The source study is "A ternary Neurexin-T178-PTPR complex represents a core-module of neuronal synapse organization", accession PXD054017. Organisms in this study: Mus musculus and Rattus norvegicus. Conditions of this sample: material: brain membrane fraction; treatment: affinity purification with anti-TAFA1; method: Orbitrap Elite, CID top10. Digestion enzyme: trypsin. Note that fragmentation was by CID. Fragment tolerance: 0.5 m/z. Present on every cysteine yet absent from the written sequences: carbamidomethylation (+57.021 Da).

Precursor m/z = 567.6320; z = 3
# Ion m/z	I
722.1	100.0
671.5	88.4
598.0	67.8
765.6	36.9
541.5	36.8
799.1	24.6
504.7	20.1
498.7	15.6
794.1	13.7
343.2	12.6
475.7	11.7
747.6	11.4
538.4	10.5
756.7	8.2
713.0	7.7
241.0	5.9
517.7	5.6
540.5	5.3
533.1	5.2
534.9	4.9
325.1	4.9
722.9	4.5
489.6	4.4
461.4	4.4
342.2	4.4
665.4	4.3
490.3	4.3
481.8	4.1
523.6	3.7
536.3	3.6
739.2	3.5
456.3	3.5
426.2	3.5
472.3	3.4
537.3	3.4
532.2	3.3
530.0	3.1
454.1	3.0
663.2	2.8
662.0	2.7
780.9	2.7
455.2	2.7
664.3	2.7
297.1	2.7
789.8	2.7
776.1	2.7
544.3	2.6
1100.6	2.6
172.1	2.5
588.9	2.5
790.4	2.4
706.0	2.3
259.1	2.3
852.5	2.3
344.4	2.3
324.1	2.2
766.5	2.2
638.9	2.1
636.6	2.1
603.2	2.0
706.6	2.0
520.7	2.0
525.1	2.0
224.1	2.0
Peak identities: 343.2 (y3+), 456.3 (y4+), 706.6 (y6+), 461.4 (y8++), 541.5 (y9++), 598.0 (y10++), 671.5 (y11++), 722.1 (y12++), 765.6 (y13++), 794.1 (y14++), 172.1 (b2+), 259.1 (b3+), 475.7 (y12-H2O+++), 756.7 (y13-H2O++), 504.7 (y13-H2O+++), 342.2 (b4-H2O+)
Candidate sequences:
  NGSTFICNTHIIPVK (99%)
Theoretical neutral mass: 1699.8716 Da
Precursor mass error: +1.5 ppm
Intensity explained: 67%
Bond coverage: 10 of 14